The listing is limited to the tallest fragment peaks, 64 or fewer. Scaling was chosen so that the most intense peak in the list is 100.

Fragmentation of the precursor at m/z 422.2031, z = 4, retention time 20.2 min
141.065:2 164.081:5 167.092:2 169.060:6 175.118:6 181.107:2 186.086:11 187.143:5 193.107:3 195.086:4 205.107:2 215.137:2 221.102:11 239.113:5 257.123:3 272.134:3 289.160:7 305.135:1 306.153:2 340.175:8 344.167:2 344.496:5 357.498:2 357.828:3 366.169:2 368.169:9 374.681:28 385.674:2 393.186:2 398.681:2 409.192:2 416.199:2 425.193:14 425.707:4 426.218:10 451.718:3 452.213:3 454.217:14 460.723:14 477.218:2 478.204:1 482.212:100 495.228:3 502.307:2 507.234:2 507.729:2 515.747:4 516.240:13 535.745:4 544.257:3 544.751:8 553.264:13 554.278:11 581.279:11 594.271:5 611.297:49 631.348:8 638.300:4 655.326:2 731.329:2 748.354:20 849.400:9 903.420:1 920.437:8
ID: (+26.02)-HGFGGVGQATHGQHNR - high
Modifications: an acetaldehyde adduct on the N-terminus
Calculated mass: 1684.7931 Da
Error: -5.8 ppm
Explained intensity: 87%
Backbone bonds with an ion: 15 of 15
Measured neutral mass: 1684.783 Da
Interpreted peaks:
* 175.118 = y1 +R
* 289.160 = y2 +N
* 426.218 = y3 +H
* 554.278 = y4 +Q
* 611.297 = y5 +G
* 306.153 = y5(2+)
* 748.354 = y6 +H
* 374.681 = y6(2+)
* 849.400 = y7 +T
* 920.437 = y8 +A
* 460.723 = y8(2+)
* 553.264 = y10(2+) +GQ
* 164.081 = b1 +(+26.02)-H
* 221.102 = b2 +G
* 368.169 = b3 +F
* 425.193 = b4 +G
* 482.212 = b5 +G
* 581.279 = b6 +V
* 638.300 = b7 +G
* 272.134 = y2-NH3
* 409.192 = y3-NH3
* 594.271 = y5-NH3
* 731.329 = y6-NH3
* 366.169 = y6-NH3(2+)
* 416.199 = y7-H2O(2+)
* 903.420 = y8-NH3
* 451.718 = y8-H2O(2+)
* 452.213 = y8-NH3(2+)
* 515.747 = y9-H2O(2+)
* 516.240 = y9-NH3(2+)
* 544.257 = y10-H2O(2+)
* 544.751 = y10-NH3(2+)
* 193.107 = a2
* 340.175 = a3
* 454.217 = a5
* 167.092 = int(HG-CO)
* 186.086 = int(GQ)
* 195.086 = int(HG)
* 239.113 = int(TH)
* 257.123 = int(GQA)

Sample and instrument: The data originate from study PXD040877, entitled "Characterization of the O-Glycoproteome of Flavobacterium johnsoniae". The sample derives from Flavobacterium johnsoniae UW101. The proteins were cleaved with trypsin. Tandem mass spectra were obtained on Orbitrap Fusion Lumos.